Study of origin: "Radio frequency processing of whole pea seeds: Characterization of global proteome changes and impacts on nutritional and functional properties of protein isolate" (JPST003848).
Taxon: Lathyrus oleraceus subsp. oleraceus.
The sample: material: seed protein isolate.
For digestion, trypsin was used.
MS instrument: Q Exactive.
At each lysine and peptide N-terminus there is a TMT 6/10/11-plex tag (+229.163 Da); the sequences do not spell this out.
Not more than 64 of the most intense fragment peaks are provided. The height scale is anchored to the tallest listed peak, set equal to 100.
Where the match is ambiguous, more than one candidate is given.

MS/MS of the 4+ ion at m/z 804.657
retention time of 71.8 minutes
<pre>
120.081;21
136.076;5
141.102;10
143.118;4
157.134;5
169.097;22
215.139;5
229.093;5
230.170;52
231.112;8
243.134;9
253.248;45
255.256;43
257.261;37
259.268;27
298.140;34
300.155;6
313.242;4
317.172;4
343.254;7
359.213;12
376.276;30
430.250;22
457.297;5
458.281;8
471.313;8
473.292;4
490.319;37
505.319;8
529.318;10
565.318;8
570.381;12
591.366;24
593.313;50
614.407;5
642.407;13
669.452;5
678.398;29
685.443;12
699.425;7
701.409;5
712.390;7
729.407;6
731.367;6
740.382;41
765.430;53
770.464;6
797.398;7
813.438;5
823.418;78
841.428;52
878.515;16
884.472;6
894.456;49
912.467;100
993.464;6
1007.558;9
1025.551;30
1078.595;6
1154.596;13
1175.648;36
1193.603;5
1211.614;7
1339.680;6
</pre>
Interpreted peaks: 376.28 = y1 +K; 490.32 = y2 +N; 591.37 = y3 +T; 678.40 = y4 +S; 765.43 = y5 +S; 878.52 = y6 +I; 1007.56 = y7 +E; 1078.60 = y8 +A; 1175.65 = y9 +P; 359.21 = b1 +E; 430.25 = b2 +A; 593.31 = b3 +Y; 740.38 = b4 +F; 841.43 = b5 +T; 912.47 = b6 +A; 1025.55 = b7 +I; 1154.60 = b8 +E; 1211.61 = b9 +G; 1339.68 = b11 +AG; 473.29 = y2-NH3; 823.42 = b5-H2O; 894.46 = b6-H2O; 1193.60 = b9-H2O; 565.32 = a3; 712.39 = a4; 813.44 = a5; 884.47 = a6; 141.10 = int. PA-CO; 169.10 = int. PA; 215.14 = int. IE-CO; 229.09 = int. NN; 243.13 = int. IE; 298.14 = int. PAE; 300.16 = int. IEG; 120.08 = immonium F; 136.08 = immonium Y; 230.17 = whole tag
Suggested sequence: EAYFTAIEGAGIDNNGGMPAEISSTNK [0.99]
Mods: only the fixed ones
Chemical formula: C133[13C]8H221N33[15N]2O48S
Monoisotopic mass: 3214.5858 Da
Intensity explained: 74%
Cleavages seen: 19 of 26
Protein: Outer envelope pore protein 16-2, chloroplastic (KIW84_040881, A0A9D5AQE3)
Organism: Pisum sativum
Observed mass: 3214.599 Da
Order taken from the database: A10-G11, I12-M18